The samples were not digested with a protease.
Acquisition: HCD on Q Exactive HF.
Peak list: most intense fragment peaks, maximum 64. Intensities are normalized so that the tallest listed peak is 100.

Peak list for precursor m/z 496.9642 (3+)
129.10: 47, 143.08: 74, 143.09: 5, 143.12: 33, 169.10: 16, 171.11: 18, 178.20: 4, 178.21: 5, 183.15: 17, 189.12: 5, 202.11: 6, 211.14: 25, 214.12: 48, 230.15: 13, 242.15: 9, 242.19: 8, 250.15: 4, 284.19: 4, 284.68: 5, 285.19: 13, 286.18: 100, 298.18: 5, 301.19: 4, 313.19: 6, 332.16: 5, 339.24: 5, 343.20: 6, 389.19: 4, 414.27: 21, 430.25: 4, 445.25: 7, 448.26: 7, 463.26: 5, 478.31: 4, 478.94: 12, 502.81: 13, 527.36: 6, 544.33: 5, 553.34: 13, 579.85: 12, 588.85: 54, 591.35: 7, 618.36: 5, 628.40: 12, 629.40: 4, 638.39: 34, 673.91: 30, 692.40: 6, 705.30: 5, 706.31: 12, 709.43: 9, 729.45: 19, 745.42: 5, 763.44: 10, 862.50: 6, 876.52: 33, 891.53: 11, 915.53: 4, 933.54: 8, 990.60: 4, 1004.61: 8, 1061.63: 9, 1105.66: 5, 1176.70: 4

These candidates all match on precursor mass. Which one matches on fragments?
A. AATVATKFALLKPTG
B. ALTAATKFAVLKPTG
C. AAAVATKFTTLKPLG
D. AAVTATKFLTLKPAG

C.

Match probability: 99%
Marked peaks: b(2) 143.08 | y(2)-H2O 171.11 | internal PL-CO 183.15 | y(2) 189.12 | internal PL 211.14 | b(3) 214.12 | internal TK 230.15 | internal AAV 242.15 | internal LK 242.19 | a(4) 285.19 | y(3) 286.18 | internal ATK 301.19 | b(4) 313.19 | internal LKP 339.24 | internal AVAT 343.20 | y(4) 414.27 | internal ATKF 448.26 | internal FTTL 463.26 | y(9)++ 502.81 | y(5) 527.36 | y(10)-H2O++ 544.33 | y(10)++ 553.34 | y(11)-H2O++ 579.85 | y(11)++ 588.85 | y(6) 628.40 | y(12)++ 638.39 | y(13)++ 673.91 | y(14)++ 709.43 | y(7) 729.45 | y(8) 876.52 | y(9) 1004.61 | y(10) 1105.66 | y(11) 1176.70